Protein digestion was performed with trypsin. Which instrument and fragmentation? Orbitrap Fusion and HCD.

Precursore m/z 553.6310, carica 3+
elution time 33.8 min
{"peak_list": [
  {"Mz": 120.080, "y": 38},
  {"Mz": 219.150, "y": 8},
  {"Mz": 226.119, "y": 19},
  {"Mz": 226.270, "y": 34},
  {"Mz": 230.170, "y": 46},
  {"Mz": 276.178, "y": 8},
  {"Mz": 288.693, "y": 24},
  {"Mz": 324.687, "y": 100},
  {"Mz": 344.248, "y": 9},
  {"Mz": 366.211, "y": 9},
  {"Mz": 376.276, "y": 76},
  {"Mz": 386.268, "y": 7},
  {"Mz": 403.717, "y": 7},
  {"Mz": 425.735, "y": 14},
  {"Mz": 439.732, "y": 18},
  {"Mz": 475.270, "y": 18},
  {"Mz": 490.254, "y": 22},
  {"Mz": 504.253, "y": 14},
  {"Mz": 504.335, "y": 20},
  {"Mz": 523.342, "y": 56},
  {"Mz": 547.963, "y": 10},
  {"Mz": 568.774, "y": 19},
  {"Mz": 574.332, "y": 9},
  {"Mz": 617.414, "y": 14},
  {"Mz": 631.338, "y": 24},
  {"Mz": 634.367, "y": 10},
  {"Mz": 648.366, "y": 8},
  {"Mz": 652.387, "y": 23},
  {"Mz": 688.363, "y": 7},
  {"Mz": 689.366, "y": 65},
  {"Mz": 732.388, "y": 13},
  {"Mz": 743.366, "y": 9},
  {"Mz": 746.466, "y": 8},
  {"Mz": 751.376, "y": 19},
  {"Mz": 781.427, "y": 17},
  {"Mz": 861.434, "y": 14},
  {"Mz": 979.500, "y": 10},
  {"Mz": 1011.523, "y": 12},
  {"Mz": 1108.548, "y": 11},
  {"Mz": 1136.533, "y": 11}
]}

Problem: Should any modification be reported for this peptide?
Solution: Yes, this peptide has a TMT 6/10/11-plex tag on the N-terminus and a TMT 6/10/11-plex tag on K9.

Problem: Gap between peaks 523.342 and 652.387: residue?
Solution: That is a gap of 129.045, so it matches glutamate (E) (residue mass 129.043).

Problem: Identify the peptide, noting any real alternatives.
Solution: [+229.1629]-RFDTEEEFK[+229.1629] (prob. 0.99)

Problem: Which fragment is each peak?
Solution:
- immonium F, 120.08
- cleaved tag, 230.17
- b3++, 324.69
- y1, 376.28
- b1, 386.27
- b5++, 439.73
- b6++, 504.25
- y2, 523.34
- b7++, 568.77
- b3-NH3, 631.34
- b3, 648.37
- y3, 652.39
- b4-NH3, 732.39
- y4, 781.43
- b5-NH3, 861.43
- y6, 1011.52
- a7, 1108.55
- b7, 1136.53